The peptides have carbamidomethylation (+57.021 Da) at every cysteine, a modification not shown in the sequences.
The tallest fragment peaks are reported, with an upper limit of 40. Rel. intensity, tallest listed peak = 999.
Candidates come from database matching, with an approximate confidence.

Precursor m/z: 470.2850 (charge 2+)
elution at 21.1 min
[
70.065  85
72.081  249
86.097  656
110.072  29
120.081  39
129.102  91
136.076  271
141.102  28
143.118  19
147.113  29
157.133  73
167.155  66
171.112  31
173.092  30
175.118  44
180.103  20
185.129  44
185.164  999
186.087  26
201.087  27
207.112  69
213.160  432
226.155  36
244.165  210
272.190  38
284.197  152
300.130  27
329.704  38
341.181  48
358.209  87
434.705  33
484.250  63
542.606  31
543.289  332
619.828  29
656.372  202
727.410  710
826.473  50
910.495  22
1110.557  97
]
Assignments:
147.113 → y1
244.165 → y2
358.209 → y3
543.289 → y5
656.372 → y6
727.410 → y7
826.473 → y8
213.160 → b2
284.197 → b3
129.102 → y1-H2O
226.155 → y2-H2O
341.181 → y3-NH3
185.164 → a2
143.118 → VA-CO internal
157.133 → AL-CO internal
171.112 → VA internal
185.129 → AL internal
186.087 → GQ internal
300.130 → GQN internal
70.065 → immonium P
72.081 → immonium V
86.097 → immonium L/I
Proposed peptide: LVALGQNPK (99%)
Modified residues: none | Monoisotopic mass: 938.5549 Da | Precursor mass error: +0.6 ppm | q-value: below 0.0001 | Protein: 2-methylcitrate dehydratase (SMACR_01359, A0A8S8ZW27) | Protein positions: 535-543 | Organism: Sordaria macrospora | Neutral mass: 938.555 Da

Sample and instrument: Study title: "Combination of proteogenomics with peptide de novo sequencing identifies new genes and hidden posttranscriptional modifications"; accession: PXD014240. Organism of origin: Sordaria macrospora. Sample conditions: strain: R19027 (wild type); genotype: wild type; genome: PRJNA391581; material: mycelium; time: 7 days; medium: BMM liquid medium; method: trypsin digestion, pH 8. Proteolysis: trypsin.